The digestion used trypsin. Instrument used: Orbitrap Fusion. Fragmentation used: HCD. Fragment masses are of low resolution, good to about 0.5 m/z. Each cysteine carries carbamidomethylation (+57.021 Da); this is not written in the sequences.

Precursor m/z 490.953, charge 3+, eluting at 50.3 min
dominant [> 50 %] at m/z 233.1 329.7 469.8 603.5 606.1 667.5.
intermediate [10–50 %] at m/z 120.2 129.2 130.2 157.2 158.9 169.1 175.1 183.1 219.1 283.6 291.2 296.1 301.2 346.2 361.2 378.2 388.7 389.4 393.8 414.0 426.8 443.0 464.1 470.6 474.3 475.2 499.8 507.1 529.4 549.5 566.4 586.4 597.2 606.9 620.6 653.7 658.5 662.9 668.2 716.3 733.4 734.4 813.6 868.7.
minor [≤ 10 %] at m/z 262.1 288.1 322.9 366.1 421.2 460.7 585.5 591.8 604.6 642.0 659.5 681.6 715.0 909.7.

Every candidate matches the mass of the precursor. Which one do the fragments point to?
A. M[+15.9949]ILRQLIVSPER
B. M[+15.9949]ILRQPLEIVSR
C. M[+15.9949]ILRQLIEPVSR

Selected: B, M[+15.9949]ILRQPLEIVSR. b and y ions that find a matching peak: 8 for A, 14 for B and 11 for C.

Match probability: 99%
Annotation:
  606.1 y10^2+
  603.5 y5
  329.7 b5^2+
  233.1 a2
  474.3 y4
  658.5 b5
  120.2 a1
  549.5 y9^2+
  716.3 y6
  361.2 y3
  868.7 b7
  813.6 y7
  157.2 y1-H2O
  378.2 b6^2+
  586.4 y5-NH3
  475.2 y4 isotope
  175.1 y1
  346.2 a3
  262.1 y2
  659.5 b5 isotope
  604.6 y5 isotope